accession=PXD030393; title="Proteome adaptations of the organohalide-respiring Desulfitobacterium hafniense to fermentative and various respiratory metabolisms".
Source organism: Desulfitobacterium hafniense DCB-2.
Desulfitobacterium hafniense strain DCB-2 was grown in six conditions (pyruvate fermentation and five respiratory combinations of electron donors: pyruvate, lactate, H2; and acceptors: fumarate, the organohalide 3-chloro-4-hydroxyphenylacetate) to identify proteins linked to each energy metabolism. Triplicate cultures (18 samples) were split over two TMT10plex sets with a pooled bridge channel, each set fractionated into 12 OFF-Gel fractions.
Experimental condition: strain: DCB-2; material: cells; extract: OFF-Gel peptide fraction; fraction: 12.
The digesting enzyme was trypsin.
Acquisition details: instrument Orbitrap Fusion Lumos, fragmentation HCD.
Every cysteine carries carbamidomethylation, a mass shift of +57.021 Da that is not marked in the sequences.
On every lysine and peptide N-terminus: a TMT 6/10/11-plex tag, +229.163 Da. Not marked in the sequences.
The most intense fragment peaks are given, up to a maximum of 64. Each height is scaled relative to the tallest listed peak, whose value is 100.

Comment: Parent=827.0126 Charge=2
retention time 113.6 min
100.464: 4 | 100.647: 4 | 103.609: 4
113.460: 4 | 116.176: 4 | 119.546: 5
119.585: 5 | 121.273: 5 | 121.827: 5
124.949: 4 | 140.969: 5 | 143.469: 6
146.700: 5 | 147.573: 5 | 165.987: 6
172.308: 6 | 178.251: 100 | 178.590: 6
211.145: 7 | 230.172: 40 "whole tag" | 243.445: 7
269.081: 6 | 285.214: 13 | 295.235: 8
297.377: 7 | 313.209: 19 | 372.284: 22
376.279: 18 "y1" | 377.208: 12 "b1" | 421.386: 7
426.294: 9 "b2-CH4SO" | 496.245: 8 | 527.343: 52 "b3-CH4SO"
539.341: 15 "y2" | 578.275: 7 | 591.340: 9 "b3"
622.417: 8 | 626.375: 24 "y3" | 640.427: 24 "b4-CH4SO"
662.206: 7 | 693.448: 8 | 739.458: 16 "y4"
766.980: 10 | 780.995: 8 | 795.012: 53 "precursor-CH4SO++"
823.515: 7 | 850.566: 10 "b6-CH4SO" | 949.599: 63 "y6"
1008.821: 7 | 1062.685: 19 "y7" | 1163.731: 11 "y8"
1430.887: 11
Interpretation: M[Oxidation]ITLPILSYK
Assignment confidence: 99%
Modifications: oxidation on M1
Molecular formula: C72[13C]8H135N13[15N]2O19S
Mass error: +7.1 ppm
Matched intensity: 51%
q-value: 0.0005
Protein match: Tfp pilus assembly protein ATPase PilM-like protein (Dhaf_3549, B8FQA6)
Position in protein: 99-108
Taxon: Desulfitobacterium hafniense
Residues the ladder does not order: P5-I6